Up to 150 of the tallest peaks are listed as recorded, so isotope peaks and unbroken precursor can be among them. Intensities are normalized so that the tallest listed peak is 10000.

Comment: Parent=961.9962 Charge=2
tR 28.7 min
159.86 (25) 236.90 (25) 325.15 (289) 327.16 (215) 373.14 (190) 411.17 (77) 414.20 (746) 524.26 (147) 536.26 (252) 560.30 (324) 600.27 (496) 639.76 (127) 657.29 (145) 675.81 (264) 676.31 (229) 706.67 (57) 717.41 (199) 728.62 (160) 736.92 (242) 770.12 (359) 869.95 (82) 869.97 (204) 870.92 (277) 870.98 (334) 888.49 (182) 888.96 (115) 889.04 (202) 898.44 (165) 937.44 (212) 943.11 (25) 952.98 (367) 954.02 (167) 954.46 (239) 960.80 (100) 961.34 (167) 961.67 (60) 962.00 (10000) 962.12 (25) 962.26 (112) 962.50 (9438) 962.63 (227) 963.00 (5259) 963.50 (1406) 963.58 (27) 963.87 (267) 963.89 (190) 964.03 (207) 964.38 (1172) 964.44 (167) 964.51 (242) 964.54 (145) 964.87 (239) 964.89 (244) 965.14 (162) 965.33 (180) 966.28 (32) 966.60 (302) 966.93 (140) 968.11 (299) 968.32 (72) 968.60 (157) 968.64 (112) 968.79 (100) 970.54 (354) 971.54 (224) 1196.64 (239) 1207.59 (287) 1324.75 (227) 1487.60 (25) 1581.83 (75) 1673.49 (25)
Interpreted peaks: 560.30 -> y5, 869.97 -> y17 2+, 414.20 -> b5, 600.27 -> b6, 657.29 -> b7, 954.46 -> b10, 1207.59 -> b13, 888.96 -> b18 2+, 325.15 -> b4-H2O, 952.98 -> p-H2O 2+, 962.00 -> p 2+, 327.16 -> internal PQT, 962.50 -> p 2+ M+1, 963.00 -> p 2+ M+2, 963.50 -> p 2+ M+3
Best hit: SPSAAWGPSLGPVRPQTSK
ID confidence: high
Other contenders: n/a
Calculated mass: 1922.0010 Da; Matched intensity: 74%; Bonds covered: 8 of 18; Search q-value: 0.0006; Precursor neutral mass: 1921.978 Da; Stretches of unproven order: S1-P2, S3-A5, P8-L10, G11-V13, P15-S18

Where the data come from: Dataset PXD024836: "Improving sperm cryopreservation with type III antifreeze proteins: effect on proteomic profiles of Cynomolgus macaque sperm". Sample conditions: organism: Macaca fascicularis; material: sperm. Peptides were generated by digestion with trypsin. Measured on timsTOF Pro.